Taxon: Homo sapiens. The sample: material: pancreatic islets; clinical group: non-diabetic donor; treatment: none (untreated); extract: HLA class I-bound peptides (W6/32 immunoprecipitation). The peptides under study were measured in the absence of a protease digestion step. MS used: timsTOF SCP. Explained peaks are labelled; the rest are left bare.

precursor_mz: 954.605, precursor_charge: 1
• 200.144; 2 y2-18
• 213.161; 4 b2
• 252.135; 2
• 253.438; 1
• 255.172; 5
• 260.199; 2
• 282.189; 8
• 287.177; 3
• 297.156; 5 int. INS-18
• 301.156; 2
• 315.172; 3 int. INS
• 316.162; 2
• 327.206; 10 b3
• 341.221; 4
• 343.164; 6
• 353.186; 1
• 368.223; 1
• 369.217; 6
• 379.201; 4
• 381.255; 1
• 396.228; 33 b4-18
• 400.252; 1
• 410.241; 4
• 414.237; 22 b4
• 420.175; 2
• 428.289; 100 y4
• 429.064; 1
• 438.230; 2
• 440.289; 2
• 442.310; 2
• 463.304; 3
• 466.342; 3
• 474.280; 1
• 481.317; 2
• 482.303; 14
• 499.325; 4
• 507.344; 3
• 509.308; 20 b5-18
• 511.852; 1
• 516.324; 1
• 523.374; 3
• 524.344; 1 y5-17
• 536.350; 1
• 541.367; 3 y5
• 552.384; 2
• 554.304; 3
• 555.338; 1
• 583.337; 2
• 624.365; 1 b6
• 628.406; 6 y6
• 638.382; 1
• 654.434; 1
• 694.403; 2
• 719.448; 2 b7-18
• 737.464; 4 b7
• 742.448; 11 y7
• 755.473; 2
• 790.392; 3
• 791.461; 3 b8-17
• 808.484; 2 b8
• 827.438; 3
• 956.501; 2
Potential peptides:
#1 VINSIPLAK, 0.99
Modifications: none; Formula: C44H79N11O12; Theoretical neutral mass: 953.5910 Da; Backbone bonds with an ion: 7 of 8; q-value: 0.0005; Protein: Centrosomal protein of 57 kDa (CEP57, Q86XR8); Position in protein: 326-334; Taxon: Homo sapiens; Observed mass: 953.598 Da